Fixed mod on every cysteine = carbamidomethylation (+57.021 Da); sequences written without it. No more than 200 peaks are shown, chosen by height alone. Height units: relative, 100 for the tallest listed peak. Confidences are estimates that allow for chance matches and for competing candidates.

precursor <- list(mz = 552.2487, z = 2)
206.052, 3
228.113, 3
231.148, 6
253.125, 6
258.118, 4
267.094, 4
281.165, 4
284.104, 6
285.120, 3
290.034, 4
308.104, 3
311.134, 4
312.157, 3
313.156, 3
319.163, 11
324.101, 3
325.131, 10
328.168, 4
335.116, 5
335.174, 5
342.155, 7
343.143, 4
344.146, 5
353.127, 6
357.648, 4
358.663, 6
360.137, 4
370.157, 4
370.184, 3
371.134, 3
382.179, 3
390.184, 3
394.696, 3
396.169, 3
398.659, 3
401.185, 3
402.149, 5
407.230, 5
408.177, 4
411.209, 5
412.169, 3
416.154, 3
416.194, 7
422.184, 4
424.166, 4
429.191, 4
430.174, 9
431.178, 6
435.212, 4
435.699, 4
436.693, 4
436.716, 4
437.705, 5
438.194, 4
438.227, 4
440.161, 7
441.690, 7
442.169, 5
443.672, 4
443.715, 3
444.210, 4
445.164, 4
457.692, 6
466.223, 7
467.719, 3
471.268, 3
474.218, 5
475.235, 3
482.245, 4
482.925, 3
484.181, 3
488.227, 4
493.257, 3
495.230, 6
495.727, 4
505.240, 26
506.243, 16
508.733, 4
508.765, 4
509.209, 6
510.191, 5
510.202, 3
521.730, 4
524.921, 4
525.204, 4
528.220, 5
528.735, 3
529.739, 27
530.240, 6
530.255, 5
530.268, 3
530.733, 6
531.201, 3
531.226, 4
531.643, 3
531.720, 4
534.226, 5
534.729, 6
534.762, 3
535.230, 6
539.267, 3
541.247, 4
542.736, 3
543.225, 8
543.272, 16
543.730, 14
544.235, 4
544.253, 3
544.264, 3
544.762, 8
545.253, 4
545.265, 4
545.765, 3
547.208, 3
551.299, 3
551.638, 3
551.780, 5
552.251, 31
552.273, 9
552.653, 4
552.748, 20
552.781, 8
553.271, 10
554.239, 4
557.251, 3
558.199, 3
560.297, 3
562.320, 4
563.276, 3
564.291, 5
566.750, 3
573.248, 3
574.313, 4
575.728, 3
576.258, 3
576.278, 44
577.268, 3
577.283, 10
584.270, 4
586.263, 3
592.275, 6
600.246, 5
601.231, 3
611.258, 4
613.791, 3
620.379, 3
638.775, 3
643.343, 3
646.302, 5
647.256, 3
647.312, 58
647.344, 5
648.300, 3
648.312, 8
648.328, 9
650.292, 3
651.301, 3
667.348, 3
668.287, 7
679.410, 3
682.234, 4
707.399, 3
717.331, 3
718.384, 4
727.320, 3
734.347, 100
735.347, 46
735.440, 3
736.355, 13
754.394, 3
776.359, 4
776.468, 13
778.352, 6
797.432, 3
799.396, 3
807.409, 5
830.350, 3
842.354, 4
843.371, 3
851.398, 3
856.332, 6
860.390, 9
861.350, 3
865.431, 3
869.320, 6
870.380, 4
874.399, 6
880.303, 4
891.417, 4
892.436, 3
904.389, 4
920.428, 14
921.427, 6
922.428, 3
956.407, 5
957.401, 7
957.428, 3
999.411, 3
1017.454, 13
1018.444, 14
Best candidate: NS(-h2o)WSAAWGDK
How sure: strong
Alternative assignments: none in contention
Elemental formula: C50H66N14O15 | Monoisotopic mass: 1102.4832 Da | Precursor error: -0.3 ppm | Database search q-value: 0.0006
Labelled peaks: y7 734.347, y6 647.312, y7 isotope 735.347, y5 576.278, precursor++ 552.251, y4 505.240, precursor++ isotope 552.748, y4 isotope 506.243, y8 920.428, precursor-NH3++ 543.730, y7 2nd isotope 736.355, y3 319.163, y5 isotope 577.283, AWGD internal 430.174, y6 isotope 648.312, WSAA internal 416.194, a3 342.155, b4-NH3 440.161, b9 957.401, b3-NH3 353.127, y8 isotope 921.427, y9++ 495.230, b5 528.220, b8 842.354, b3 370.157, precursor-NH3++ isotope 544.235, y9++ isotope 495.727, b5-H2O 510.202, y8 2nd isotope 922.428, y7-NH3 717.331

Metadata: The sample was prepared from Adineta vaga. Sample conditions: material: whole animal soluble protein extract. Digestion enzyme: trypsin. Acquisition was done on timsTOF Pro.